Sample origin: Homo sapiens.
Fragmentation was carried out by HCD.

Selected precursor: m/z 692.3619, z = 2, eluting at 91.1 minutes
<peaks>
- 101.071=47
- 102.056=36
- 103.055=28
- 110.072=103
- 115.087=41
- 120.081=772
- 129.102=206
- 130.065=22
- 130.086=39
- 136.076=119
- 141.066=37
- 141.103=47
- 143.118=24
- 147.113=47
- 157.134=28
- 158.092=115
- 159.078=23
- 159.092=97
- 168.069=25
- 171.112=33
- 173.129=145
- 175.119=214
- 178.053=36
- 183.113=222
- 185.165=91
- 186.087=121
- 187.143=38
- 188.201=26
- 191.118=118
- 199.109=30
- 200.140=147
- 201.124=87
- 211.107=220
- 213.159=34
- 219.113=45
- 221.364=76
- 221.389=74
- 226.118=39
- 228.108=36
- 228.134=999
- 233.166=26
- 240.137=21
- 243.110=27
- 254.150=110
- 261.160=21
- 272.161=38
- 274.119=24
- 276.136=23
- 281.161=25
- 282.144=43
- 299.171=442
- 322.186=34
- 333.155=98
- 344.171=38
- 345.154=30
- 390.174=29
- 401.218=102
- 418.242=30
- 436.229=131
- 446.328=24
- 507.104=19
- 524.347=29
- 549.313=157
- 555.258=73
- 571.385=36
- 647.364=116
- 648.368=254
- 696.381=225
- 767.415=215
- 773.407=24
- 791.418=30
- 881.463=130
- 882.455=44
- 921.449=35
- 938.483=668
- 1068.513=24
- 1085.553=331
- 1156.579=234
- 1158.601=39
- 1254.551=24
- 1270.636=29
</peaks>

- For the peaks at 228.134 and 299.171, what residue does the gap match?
  Delta = 71.037; match: alanine (A) (residue mass 71.037).

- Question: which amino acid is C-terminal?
  F = phenylalanine.

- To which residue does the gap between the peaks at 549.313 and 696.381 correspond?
  The gap amounts to 147.068; the matching residue is phenylalanine (F) at residue mass 147.068.

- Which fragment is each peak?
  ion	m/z
immonium F	120.081
internal-NA-CO	158.092
internal-NA	186.087
internal-AF-CO	191.118
a2	200.140
b2-NH3	211.107
internal-AF	219.113
b2	228.134
internal-FL-CO	233.166
internal-GNA	243.110
internal-FL	261.160
internal-AFG	276.136
b3-H2O	281.161
b3-NH3	282.144
b3	299.171
y2	322.186
internal-NAF	333.155
internal-NAFG	390.174
y3	436.229
y4	549.313
y5	696.381
y6	767.415
y7	881.463
y8-NH3	921.449
y8	938.483
y9	1085.553
y10	1156.579
y11	1270.636

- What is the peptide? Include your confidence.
  LNAFGNAFLNRF
How sure: 0.99